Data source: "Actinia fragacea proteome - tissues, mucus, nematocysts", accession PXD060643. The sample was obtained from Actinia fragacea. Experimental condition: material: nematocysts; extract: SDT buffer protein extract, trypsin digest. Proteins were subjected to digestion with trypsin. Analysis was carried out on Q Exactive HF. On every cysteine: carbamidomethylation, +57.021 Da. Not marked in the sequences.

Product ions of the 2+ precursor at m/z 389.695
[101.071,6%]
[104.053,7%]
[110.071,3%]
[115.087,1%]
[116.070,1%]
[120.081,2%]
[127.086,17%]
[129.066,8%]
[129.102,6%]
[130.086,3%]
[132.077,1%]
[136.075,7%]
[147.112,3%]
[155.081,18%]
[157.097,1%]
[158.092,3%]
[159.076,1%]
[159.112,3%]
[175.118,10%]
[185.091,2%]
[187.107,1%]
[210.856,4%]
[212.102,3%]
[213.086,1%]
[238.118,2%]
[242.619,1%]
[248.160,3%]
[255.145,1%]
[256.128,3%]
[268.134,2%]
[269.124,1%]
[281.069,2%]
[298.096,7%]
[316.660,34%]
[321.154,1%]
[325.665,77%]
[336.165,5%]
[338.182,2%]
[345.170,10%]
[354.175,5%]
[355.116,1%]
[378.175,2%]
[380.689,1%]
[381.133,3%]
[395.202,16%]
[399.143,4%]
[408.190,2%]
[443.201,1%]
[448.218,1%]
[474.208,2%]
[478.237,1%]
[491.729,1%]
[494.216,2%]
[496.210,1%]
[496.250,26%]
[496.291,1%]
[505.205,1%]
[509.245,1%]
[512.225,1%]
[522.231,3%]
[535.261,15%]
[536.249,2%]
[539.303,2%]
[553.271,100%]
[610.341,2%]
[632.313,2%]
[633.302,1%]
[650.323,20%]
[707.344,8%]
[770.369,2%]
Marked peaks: y1 (175.12) | y2 (338.18) | y3 (395.20) | y4 (496.25) | y5 (553.27) | y6 (650.32) | y6++ (325.67) | y7 (707.34) | y7++ (354.18) | b2 (129.07) | y1-NH3 (158.09) | y2-NH3 (321.15) | y3-NH3 (378.18) | y4-H2O (478.24) | y5-H2O (535.26) | y5-NH3 (536.25) | y5-H2O++ (268.13) | y6-H2O (632.31) | y6-NH3 (633.30) | y6-H2O++ (316.66) | y7-H2O++ (345.17) | a2 (101.07) | prec-H2O++ (380.69) | internal-GP-CO (127.09) | internal-GP (155.08) | internal-GT (159.08) | internal-GPG (212.10) | internal-PGT-H2O (238.12) | internal-PGT (256.13) | Imm-Y (136.08)
Proposed sequence: AGPGTGYR
How sure: 0.99
Alternatives: none in contention
Calculated mass: 777.3770 Da | Explained intensity: 81% | Bonds covered: 7 of 7 | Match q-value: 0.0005 | Source protein: Lysosome-associated membrane glycoprotein 5 (LOC116291686, A0A6P8HQ03) | Residues: 428-435 | Measured neutral mass: 777.375 Da | Residues the ladder does not order: none